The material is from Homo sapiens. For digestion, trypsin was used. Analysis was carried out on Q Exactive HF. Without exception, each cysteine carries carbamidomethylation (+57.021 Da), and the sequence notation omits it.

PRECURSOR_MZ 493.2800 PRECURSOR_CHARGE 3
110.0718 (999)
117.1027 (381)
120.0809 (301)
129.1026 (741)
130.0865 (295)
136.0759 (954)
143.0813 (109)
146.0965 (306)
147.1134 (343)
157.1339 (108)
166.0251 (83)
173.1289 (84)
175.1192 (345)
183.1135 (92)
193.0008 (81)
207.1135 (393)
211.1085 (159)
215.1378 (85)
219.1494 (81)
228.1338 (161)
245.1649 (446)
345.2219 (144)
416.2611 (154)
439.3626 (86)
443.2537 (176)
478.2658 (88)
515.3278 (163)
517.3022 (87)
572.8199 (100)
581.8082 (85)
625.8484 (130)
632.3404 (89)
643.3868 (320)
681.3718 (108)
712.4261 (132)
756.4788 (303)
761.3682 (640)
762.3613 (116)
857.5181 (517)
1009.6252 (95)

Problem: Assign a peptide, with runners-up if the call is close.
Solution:
1) VQAQGHTLQVAGLR	confident

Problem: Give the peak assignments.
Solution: imm. H = 110.07 | y1 = 175.12 | b2-NH3 = 211.11 | b2 = 228.13 | y3 = 345.22 | y4 = 416.26 | y5 = 515.33 | y10-H2O²⁺ = 517.30 | y12²⁺ = 625.85 | y6 = 643.39 | y13-NH3²⁺ = 681.37 | y7 = 756.48 | y8 = 857.52

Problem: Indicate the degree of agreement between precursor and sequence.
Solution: The calculated m/z is 493.2793, so the error is +1.4 ppm.

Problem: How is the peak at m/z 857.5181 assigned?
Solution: You are looking at y8 at m/z 857.5181, which corresponds to the last 8 residues (TLQVAGLR), charge 1+.

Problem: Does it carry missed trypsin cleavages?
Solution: The peptide contains none.